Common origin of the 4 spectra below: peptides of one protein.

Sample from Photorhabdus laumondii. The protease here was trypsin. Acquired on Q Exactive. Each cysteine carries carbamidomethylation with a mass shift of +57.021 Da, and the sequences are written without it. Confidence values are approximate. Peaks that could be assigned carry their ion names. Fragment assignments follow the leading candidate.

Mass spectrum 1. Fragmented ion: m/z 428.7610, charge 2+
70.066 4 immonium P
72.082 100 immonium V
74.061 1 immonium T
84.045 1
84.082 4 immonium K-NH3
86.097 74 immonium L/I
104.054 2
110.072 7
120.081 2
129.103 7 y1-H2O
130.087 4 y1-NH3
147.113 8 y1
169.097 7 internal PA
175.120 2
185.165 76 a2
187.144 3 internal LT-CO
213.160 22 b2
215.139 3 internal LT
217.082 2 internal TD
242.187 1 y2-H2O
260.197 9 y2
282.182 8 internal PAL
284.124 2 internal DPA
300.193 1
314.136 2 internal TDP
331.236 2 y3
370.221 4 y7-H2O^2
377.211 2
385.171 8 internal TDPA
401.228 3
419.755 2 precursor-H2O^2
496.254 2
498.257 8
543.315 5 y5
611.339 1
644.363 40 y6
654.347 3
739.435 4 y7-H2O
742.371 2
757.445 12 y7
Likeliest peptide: VLTDPALK
Posterior probability: 99%
Other candidates: none close

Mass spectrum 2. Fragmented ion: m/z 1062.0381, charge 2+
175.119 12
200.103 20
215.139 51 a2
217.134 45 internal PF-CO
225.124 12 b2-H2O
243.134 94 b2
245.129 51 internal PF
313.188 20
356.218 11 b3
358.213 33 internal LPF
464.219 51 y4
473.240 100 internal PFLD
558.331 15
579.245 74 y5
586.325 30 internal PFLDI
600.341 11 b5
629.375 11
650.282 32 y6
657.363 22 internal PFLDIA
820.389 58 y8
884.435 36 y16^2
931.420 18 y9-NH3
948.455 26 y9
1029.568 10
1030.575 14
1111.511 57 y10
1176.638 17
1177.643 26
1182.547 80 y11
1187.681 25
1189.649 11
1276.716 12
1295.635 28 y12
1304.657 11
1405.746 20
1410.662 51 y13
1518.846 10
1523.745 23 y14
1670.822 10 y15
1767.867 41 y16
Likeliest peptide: ELLPFLDIAYQGLADGMEK
Posterior probability: 99%
Other candidates: none close

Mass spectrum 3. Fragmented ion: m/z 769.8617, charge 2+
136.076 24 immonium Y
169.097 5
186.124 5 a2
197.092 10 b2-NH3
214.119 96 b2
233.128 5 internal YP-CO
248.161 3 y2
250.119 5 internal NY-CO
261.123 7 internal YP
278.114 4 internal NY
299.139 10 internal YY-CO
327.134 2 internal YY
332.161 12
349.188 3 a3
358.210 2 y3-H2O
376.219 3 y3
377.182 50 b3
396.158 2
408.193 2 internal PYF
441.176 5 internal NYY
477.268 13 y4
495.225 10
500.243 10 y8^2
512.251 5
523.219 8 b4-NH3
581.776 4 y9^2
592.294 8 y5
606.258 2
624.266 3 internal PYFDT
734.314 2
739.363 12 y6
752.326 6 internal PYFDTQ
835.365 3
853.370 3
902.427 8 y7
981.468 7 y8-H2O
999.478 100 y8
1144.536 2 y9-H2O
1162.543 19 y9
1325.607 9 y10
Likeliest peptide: VNYYPYFDTQTK
Posterior probability: 99%
Other candidates: none close

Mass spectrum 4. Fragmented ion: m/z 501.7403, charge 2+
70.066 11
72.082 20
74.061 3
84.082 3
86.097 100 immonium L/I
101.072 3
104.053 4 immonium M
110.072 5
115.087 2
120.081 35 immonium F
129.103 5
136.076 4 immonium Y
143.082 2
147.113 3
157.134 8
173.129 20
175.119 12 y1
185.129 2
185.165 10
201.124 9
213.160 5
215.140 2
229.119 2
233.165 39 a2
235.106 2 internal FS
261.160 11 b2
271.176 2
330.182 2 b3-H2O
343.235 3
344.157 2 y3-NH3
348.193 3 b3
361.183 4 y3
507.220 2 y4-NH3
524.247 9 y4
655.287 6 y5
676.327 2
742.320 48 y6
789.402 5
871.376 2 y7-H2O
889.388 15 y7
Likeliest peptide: IFSMYGER
Posterior probability: 99%
Other candidates: none close

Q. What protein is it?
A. Aminotransferase (GPY51_22865, A0A6L9JV36).

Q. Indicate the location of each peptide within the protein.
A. VNYYPYFDTQTK (145-156), ELLPFLDIAYQGLADGMEK (206-224), IFSMYGER (248-255), VLTDPALK (298-305).

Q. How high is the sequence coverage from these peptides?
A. They account for 47 of the protein's 399 residues (12%).